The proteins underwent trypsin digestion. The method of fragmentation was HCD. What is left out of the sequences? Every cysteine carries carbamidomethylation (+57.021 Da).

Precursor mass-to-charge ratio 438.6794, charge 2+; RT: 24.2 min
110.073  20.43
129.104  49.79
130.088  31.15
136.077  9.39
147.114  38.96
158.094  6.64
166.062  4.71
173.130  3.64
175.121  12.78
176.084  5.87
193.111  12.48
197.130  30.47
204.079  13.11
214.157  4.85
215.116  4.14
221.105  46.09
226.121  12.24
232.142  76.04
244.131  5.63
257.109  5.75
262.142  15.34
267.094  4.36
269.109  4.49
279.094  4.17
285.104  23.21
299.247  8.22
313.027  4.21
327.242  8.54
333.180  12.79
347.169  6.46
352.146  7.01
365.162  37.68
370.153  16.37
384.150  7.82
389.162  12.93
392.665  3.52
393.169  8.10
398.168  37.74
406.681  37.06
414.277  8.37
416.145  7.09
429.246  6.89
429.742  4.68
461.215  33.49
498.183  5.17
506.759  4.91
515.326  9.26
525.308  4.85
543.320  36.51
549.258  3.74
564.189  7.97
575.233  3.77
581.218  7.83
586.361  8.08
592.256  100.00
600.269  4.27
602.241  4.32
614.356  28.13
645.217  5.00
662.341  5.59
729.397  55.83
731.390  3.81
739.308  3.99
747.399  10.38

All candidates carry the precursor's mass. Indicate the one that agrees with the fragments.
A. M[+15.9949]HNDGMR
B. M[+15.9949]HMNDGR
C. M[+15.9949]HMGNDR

Candidate B: M[+15.9949]HMNDGR. How many b and y ions does each candidate match? 4 for A, 9 for B and 6 for C.

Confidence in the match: 99%
Interpreted peaks: {"110.073": "imm. H", "158.094": "y1-NH3+", "175.121": "y1+", "215.116": "y2-NH3+", "221.105": "b2-CH4SO+", "232.142": "y2+", "257.109": "a2+", "267.094": "b2-H2O+", "285.104": "b2+", "347.169": "y3+", "352.146": "b3-CH4SO+", "365.162": "y6++", "406.681": "parent-CH4SO++", "416.145": "b3+", "461.215": "y4+", "498.183": "int. HMND", "575.233": "y5-NH3+", "581.218": "b5-CH4SO+", "592.256": "y5+", "645.217": "b5+"}